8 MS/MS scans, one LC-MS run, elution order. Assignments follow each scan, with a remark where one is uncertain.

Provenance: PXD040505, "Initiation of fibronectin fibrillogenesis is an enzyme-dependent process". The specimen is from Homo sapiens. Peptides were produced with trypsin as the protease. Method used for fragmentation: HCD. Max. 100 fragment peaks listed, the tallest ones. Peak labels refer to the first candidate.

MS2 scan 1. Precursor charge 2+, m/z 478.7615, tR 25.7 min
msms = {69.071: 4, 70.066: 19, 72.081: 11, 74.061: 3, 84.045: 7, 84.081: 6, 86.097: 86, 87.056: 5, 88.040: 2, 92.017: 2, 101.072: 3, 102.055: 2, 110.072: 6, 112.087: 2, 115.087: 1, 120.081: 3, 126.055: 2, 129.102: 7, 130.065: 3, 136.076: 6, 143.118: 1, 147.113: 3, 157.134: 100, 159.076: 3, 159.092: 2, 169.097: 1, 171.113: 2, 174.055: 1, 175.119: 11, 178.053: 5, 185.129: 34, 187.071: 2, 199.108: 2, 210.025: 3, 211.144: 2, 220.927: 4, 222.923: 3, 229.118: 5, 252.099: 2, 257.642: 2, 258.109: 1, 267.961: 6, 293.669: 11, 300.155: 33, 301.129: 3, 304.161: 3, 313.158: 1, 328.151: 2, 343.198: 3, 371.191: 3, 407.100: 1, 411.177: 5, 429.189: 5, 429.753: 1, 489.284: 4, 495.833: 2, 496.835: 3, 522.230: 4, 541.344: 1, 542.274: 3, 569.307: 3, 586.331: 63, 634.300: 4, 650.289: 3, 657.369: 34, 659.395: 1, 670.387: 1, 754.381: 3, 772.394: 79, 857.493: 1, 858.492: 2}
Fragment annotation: 175.119: y1 +R, 586.331: y5, 293.669: y5++, 657.369: y6 +A, 772.394: y7 +D, 185.129: b2 +AI, 300.155: b3 +D, 371.191: b4 +A, 569.307: y5-NH3, 754.381: y7-H2O, 157.134: a2, 343.198: a4, 159.076: int(DA-CO), 169.097: int(AP), 187.071: int(DA), 229.118: int(ID), 70.066: P immonium, 86.097: L/I immonium, 87.056: N immonium, 88.040: D immonium, 112.087: R-NH3 immonium
First choice: AIDAPSNLR
Match probability: 0.98
Chemical formula: C40H69N13O14
Bond coverage: 4 of 8
Protein's organism: Homo sapiens

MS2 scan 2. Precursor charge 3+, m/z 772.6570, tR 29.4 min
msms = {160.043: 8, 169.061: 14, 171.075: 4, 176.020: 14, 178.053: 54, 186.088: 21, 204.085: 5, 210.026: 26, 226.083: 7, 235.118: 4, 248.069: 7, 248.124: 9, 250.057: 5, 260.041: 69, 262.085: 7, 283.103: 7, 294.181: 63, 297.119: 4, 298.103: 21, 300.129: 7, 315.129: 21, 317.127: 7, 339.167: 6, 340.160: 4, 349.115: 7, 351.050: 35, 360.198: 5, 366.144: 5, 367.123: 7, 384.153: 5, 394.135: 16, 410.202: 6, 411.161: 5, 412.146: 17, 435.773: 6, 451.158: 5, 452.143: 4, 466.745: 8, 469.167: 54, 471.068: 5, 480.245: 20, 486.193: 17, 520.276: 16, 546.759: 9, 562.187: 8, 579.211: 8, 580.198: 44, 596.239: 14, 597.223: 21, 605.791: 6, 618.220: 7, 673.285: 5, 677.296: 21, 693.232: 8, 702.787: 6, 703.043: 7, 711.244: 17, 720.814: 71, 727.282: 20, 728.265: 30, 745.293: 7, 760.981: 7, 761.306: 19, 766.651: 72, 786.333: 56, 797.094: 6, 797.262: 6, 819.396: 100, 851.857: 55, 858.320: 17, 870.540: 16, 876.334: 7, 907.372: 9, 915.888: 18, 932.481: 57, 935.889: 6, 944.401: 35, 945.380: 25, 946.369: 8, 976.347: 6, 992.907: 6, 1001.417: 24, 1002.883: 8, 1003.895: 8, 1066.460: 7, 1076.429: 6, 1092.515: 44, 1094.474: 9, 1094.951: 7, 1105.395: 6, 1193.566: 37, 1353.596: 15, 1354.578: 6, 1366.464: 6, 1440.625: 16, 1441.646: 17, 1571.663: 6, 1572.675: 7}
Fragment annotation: 294.181: y2 +FK, 480.245: y4 +GE, 819.396: y8, 410.202: y8++, 932.481: y9 +L, 466.745: y9++, 1092.515: y10 +C[Carbamidomethyl], 546.759: y10++, 1193.566: y11 +T, 1353.596: y12 +C[Carbamidomethyl], 677.296: y12++, 1440.625: y13 +S, 720.814: y13++, 1571.663: y14 +M, 786.333: y14++, 851.857: y15++ +M, 915.888: y16++ +Q, 944.401: y17++ +G, 1001.417: y18++ +N, 186.088: b2 +QG, 315.129: b3 +E, 486.193: b5 +NG, 745.293: b7 +QM, 876.334: b8 +M, 907.372: y16-NH3++, 935.889: y17-NH3++, 992.907: y18-NH3++, 169.061: b2-NH3, 297.119: b3-H2O, 298.103: b3-NH3, 411.161: b4-H2O, 412.146: b4-NH3, 469.167: b5-NH3, 596.239: b6-H2O, 597.223: b6-NH3, 727.282: b7-H2O, 728.265: b7-NH3, 858.320: b8-H2O, 1105.395: b10-H2O, 1366.464: b12-H2O, 1002.883: b19-H2O++, 1076.429: b20-H2O++, 766.651: prec-H2O+++, 248.069: int(SC[Carbamidomethyl]), 262.085: int(C[Carbamidomethyl]T), 300.129: int(NGQ), 317.127: int(GQM), 340.160: int(GN[Ammonia-loss]GK), 349.115: int(SC[Carbamidomethyl]T), 1572.675: y14 isotope
First choice: QGENGQMMSC[Carbamidomethyl]TC[Carbamidomethyl]LGN[Ammonia-loss]GKGEFK
Match probability: 0.70

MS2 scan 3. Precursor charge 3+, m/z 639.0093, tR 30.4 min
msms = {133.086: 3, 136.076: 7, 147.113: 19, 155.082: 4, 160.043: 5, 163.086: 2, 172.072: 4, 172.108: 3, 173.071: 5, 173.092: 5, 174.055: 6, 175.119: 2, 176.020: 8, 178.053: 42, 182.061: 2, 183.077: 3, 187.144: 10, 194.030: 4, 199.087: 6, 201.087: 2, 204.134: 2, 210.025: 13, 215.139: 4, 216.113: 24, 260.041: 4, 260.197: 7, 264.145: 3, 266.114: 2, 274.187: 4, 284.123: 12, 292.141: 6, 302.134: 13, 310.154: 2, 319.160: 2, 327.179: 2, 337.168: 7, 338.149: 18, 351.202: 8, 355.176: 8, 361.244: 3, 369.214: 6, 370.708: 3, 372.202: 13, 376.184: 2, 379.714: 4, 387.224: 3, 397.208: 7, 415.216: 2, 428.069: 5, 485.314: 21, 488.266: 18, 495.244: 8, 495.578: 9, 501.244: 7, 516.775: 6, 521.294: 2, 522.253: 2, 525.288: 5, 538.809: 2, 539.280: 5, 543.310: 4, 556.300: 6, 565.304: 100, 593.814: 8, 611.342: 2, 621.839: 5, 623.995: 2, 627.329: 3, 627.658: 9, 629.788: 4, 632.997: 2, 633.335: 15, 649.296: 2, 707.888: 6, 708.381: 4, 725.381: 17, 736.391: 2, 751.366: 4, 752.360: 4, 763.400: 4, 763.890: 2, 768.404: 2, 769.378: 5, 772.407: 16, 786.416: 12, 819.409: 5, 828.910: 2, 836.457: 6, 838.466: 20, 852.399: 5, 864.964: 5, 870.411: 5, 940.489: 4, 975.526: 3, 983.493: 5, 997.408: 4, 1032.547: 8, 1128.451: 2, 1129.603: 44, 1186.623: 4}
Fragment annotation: 147.113: y1 +K, 260.197: y2 +I, 361.244: y3 +T, 611.342: y5 +SY, 725.381: y6 +N, 838.466: y7 +L, 975.526: y8 +H, 488.266: y8++, 1032.547: y9 +G, 516.775: y9++, 1129.603: y10 +P, 565.304: y10++, 621.839: y11++ +I, 707.888: y13++ +AT, 772.407: y14++ +E, 864.964: y15++ +K[Carbamidomethyl], 372.202: b2 +WK[Carbamidomethyl], 501.244: b3 +E, 337.168: b5++ +AT, 786.416: b6 +I, 940.489: b8 +PG, 539.280: b9++ +H, 556.300: y10-H2O++, 763.400: y14-H2O++, 763.890: y14-NH3++, 355.176: b2-NH3, 768.404: b6-H2O, 819.409: b14-H2O++, 632.997: prec-H2O+++, 633.335: prec-NH3+++, 155.082: int(PG), 173.092: int(AT), 183.077: int(EA-H2O), 187.144: int(TI-CO), 201.087: int(EA), 215.139: int(TI), 284.123: int(EAT-H2O), 292.141: int(PGH), 302.134: int(EAT), 369.214: int(TIPG), 415.216: int(EATI), 136.076: Y immonium
First choice: WK[Carbamidomethyl]EATIPGHLNSYTIK
Match probability: 0.40
Close rivals: [Carbamidomethyl]-WKEATIPGHLNSYTIK (0.30)
Same sequence; the site is what is uncertain.

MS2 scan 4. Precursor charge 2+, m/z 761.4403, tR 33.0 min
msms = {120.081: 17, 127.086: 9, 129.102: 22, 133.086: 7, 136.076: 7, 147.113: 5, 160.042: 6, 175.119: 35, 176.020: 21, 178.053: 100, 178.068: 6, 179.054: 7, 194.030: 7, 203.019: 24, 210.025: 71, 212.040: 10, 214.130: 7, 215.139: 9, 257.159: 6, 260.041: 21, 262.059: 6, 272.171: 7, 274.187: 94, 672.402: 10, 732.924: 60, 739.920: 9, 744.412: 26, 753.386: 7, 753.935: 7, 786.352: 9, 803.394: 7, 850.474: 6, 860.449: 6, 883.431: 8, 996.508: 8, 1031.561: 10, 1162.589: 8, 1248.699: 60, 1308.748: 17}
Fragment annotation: 175.119: y1 +R, 274.187: y2 +V, 672.402: y6, 1308.748: y12, 214.130: b1 +[Carbamidomethyl]-R, 850.474: b7, 1248.699: b11, 257.159: y2-NH3
First choice: [Carbamidomethyl]-RPLPVTEGLVEVR
Match probability: 0.40

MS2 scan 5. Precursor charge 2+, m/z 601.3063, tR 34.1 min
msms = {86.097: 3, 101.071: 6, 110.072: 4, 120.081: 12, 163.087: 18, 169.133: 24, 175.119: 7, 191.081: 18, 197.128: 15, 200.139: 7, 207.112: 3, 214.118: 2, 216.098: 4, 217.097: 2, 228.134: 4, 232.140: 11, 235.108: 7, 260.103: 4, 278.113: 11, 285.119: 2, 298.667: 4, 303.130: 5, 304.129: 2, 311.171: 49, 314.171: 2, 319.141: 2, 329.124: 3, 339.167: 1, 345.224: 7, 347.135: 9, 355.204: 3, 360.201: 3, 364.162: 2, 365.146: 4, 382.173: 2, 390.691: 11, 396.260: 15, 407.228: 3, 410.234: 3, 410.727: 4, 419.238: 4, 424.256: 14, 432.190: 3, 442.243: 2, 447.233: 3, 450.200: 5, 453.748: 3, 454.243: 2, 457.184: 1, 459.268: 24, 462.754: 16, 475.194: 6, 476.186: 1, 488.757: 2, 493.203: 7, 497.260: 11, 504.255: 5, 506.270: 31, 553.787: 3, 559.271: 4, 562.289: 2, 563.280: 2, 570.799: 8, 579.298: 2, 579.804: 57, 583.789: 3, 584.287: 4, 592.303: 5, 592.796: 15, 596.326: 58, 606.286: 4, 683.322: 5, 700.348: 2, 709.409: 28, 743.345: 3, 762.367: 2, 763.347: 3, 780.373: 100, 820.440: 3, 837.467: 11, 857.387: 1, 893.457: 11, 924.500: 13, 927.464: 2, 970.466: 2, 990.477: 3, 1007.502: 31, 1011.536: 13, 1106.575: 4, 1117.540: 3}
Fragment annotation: 175.119: y1 +R, 232.140: y2 +G, 345.224: y3 +L, 459.268: y4 +N, 596.326: y5 +H, 298.667: y5++, 709.409: y6 +I, 355.204: y6++, 837.467: y7 +Q, 419.238: y7++, 924.500: y8 +S, 462.754: y8++, 1011.536: y9 +S, 506.270: y9++, 191.081: b1 +[Carbamyl]-F, 278.113: b2 +S, 365.146: b3 +S, 493.203: b4 +Q, 606.286: b5 +I, 743.345: b6 +H, 857.387: b7 +N, 970.466: b8 +L, 442.243: y4-NH3, 579.298: y5-NH3, 820.440: y7-NH3, 410.727: y7-NH3++, 453.748: y8-H2O++, 454.243: y8-NH3++, 497.260: y9-H2O++, 260.103: b2-H2O, 347.135: b3-H2O, 475.194: b4-H2O, 163.087: a1, 592.303: prec-H2O++, 592.796: prec-NH3++, 200.139: int(NL-CO), 216.098: int(SQ), 228.134: int(NL), 285.119: int(SSQ-H2O), 303.130: int(SSQ), 86.097: L/I immonium, 101.071: Q immonium, 110.072: H immonium, 120.081: F immonium
First choice: [Carbamyl]-FSSQIHNLGR
Match probability: 0.90
Chemical formula: C51H80N18O16
Bond coverage: 9 of 9
Protein's organism: Homo sapiens

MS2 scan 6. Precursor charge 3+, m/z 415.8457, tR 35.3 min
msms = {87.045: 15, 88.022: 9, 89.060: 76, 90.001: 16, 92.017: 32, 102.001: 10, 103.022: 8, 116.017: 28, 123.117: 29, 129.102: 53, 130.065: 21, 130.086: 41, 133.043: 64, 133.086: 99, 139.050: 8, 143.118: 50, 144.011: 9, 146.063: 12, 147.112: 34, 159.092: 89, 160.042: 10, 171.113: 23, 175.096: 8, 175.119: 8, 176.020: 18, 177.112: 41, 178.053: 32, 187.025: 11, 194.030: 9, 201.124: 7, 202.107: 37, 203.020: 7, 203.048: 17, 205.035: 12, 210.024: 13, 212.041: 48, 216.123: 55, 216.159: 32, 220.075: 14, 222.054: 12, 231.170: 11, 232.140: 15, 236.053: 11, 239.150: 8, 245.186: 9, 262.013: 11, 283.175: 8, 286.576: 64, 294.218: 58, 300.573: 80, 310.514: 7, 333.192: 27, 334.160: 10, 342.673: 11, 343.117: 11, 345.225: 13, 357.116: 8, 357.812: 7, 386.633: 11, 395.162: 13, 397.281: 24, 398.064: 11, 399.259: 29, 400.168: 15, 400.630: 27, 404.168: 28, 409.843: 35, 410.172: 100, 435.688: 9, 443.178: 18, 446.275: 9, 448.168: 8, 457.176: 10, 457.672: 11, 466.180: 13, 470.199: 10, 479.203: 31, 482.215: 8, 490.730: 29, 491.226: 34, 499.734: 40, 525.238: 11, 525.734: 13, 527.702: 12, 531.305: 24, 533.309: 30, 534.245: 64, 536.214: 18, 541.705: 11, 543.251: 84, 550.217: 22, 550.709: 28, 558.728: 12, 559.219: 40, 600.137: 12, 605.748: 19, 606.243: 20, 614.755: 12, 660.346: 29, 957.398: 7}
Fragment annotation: 147.112: y1 +K, 333.192: y2 +W, 446.275: y3 +L, 533.309: y4 +S, 499.734: y8++, 543.251: y9++ +S, 600.137: b5, 129.102: y1-H2O, 130.086: y1-NH3, 490.730: y8-H2O++, 491.226: y8-NH3++, 534.245: y9-H2O++, 133.043: a1, 220.075: a2, 409.843: prec-H2O+++, 410.172: prec-NH3+++, 159.092: W immonium
First choice: C[Carbamidomethyl]SGQELSLWK + a calcium ion in place of two protons (+37.947 Da) (site open)
Match probability: 0.90
Protein's organism: Homo sapiens

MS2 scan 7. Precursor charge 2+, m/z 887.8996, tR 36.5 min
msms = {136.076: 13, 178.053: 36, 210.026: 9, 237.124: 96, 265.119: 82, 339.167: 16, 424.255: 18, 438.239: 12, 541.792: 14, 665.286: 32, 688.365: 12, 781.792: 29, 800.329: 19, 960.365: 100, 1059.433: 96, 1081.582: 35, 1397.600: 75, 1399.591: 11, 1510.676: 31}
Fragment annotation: 800.329: y7, 960.365: y8 +C[Carbamidomethyl], 1059.433: y9 +V, 1397.600: y13, 1510.676: y14 +L, 265.119: b2 +TY, 1399.591: b12, 237.124: a2, 339.167: int(LGN[Ammonia-loss]A), 136.076: Y immonium
First choice: TYLGN[Ammonia-loss]ALVC[Carbamidomethyl]TC[Carbamidomethyl]YGGSR
Match probability: 0.35

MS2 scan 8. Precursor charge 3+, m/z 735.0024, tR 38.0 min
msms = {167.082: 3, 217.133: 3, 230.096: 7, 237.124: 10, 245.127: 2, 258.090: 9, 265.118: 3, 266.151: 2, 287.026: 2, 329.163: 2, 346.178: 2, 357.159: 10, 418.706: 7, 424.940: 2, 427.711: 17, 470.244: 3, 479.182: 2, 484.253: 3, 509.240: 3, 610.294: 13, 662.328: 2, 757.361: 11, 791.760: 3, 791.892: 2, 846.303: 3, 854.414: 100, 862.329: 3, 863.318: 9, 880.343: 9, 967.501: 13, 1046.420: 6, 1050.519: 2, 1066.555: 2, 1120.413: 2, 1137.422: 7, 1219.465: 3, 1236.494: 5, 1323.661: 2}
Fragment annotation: 509.240: y4, 610.294: y5 +T, 757.361: y6 +F, 854.414: y7 +P, 427.711: y7++, 967.501: y8 +L, 484.253: y8++, 1323.661: y11 +PC[Carbamidomethyl]V, 662.328: y11++, 265.118: b2 +TY, 880.343: b9, 1137.422: b11 +PC[Carbamidomethyl], 1236.494: b12 +V, 418.706: y7-H2O++, 862.329: b9-H2O, 863.318: b9-NH3, 1219.465: b12-NH3, 237.124: a2, 217.133: int(PF-CO), 230.096: int(PC[Carbamidomethyl]-CO), 245.127: int(PF), 258.090: int(PC[Carbamidomethyl]), 346.178: int(PFT), 357.159: int(PC[Carbamidomethyl]V), 470.244: int(PC[Carbamidomethyl]VL)
First choice: TYGGNSNGEPC[Carbamidomethyl]VLPFTYNGR
Match probability: 0.90
Chemical formula: C95H139N27O32S
Bond coverage: 8 of 19
Protein's organism: Homo sapiens